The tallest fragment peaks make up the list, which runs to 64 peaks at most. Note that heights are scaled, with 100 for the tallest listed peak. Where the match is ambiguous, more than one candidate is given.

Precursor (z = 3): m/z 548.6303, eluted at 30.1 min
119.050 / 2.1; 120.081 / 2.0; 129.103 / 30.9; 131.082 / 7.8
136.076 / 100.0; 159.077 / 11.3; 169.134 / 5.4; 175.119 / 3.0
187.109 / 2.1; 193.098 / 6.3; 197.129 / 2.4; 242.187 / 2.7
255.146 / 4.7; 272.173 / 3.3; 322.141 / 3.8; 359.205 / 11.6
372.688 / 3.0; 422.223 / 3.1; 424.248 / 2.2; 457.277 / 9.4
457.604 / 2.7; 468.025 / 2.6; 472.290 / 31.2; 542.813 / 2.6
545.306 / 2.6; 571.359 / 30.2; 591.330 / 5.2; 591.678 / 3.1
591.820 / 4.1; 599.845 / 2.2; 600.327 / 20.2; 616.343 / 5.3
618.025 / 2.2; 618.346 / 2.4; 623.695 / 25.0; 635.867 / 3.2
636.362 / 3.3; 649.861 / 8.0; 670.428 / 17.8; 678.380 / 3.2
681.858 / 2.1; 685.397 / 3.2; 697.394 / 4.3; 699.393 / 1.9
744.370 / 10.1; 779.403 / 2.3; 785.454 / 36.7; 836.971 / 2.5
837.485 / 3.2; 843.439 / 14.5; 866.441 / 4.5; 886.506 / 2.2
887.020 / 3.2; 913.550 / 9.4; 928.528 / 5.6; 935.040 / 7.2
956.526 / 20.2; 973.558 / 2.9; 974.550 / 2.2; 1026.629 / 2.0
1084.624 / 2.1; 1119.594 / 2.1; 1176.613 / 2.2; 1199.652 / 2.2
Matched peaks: 120.081 imm. F; 136.076 imm. Y; 175.119 y1; 197.129 b2-CH4SO; 636.362 y5-NH3
Putative peptide: IM[Oxidation]ADPYVGKLAFFR
ID confidence: tentative
Precursor neutral mass: 1642.869 Da
Looks chimeric with: TGYPVFRDEVLKDVVLSPR [z=4] - 159.077 b2; 272.173 y2; 322.141 b3; 359.205 y3; 472.290 y4; 571.359 y5; 670.428 y6; 785.454 y7; 913.550 y8; 1026.629 y9

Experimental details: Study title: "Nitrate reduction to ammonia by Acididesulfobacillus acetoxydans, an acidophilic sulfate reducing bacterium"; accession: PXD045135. Derived from Acididesulfobacillus acetoxydans. Sample conditions: strain: DSM 29876; material: cells; medium: anoxic basal medium with glycerol and yeast extract; time: mid-exponential phase; treatment: nitrate as electron acceptor (20 mM nitrate). Protease for the digest: trypsin. These are HCD spectra acquired on Orbitrap Exploris 480.